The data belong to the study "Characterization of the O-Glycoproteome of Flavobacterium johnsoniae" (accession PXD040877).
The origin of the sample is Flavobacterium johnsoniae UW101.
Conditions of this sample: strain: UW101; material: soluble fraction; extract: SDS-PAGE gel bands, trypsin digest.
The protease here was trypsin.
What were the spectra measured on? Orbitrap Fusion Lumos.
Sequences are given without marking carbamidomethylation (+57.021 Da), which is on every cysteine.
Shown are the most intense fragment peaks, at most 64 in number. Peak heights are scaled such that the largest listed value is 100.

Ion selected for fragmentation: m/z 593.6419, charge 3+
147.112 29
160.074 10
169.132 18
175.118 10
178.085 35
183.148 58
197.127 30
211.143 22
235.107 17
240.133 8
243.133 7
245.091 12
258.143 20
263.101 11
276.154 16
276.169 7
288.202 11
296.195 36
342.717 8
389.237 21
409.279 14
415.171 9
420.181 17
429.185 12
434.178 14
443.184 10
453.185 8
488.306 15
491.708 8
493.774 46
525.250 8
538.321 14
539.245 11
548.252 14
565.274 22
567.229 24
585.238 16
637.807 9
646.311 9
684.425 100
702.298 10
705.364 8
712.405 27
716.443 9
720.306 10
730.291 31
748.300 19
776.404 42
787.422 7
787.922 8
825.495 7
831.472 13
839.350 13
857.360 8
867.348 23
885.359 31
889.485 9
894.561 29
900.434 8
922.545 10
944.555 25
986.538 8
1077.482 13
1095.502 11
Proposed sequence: [Acetyl]-YGAHNYHPLPVVLEK - 85% or anything else - 15%
PTMs: acetylation on the N-terminus | Error: -6.3 ppm | Matched intensity: 70% | Bonds covered: 11 of 14 | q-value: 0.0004 | Source protein: ornithine aminotransferase (Fjoh_4657, A5FAX1) | Taxon: Flavobacterium johnsoniae | Order not fixed by the main ion series: A3-N5, P10-V11
Fragment ions:
147.112 29 y1
160.074 10 unassigned
169.132 18 internal-PV-CO
175.118 10 unassigned
178.085 35 a1
183.148 58 internal-PL-CO
197.127 30 internal-PV
211.143 22 internal-PL
235.107 17 a2
240.133 8 unassigned
243.133 7 internal-LE
245.091 12 b2-H2O
258.143 20 y2-H2O
263.101 11 b2
276.154 16 y2
276.169 7 unassigned
288.202 11 unassigned
296.195 36 internal-PVV
342.717 8 y6 2+
389.237 21 y3
409.279 14 internal-LPVV
415.171 9 internal-HNY
420.181 17 unassigned
429.185 12 unassigned
434.178 14 b7-H2O 2+
443.184 10 b7 2+
453.185 8 b4-H2O
488.306 15 y4
491.708 8 b8 2+
493.774 46 unassigned
525.250 8 unassigned
538.321 14 internal-PVVLE
539.245 11 b9-H2O 2+
548.252 14 b9 2+
565.274 22 unassigned
567.229 24 b5-H2O
585.238 16 b5
637.807 9 unassigned
646.311 9 b11 2+
684.425 100 y6
702.298 10 unassigned
705.364 8 unassigned
712.405 27 unassigned
716.443 9 unassigned
720.306 10 a6
730.291 31 b6-H2O
748.300 19 b6
776.404 42 unassigned
787.422 7 y14 2+
787.922 8 y14 2+ M+1
825.495 7 unassigned
831.472 13 unassigned
839.350 13 unassigned
857.360 8 a7
867.348 23 b7-H2O
885.359 31 b7
889.485 9 unassigned
894.561 29 y8
900.434 8 unassigned
922.545 10 unassigned
944.555 25 unassigned
986.538 8 unassigned
1077.482 13 b9-H2O
1095.502 11 b9